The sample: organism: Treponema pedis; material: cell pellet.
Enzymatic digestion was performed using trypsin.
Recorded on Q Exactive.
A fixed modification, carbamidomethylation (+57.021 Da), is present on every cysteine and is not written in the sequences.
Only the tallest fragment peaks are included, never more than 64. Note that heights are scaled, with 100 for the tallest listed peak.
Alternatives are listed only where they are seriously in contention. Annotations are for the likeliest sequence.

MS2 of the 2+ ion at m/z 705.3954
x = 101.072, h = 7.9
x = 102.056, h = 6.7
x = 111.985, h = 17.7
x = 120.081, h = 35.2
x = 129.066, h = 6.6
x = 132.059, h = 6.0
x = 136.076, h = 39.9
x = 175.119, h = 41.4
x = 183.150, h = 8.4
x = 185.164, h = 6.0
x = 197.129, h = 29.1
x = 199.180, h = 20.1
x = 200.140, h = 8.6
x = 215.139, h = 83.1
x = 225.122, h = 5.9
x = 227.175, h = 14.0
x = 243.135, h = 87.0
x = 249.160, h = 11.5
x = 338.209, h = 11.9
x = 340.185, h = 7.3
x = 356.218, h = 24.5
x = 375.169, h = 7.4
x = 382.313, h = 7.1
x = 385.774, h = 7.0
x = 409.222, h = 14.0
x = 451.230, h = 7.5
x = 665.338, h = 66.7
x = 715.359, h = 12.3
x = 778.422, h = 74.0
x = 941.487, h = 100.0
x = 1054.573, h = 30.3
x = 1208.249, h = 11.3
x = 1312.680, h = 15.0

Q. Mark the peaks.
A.
a1	102.056
immonium Y	136.076
y1	175.119
int(IL-CO)	199.180
a2	215.139
b2-H2O	225.122
int(IL)	227.175
b2	243.135
b3-H2O	338.209
b3	356.218
y3	409.222
y6	665.338
y7	778.422
y8	941.487
y9	1054.573

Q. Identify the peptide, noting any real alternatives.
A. EILLYIANAYAR
Confidence: confident

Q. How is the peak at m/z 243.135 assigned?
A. The ion b2 gives the peak at m/z 243.135; it corresponds to the first 2 residues (EI), charge 1+.

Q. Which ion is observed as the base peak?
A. That peak, m/z 941.487, is y8: the last 8 residues (YIANAYAR), charge 1+.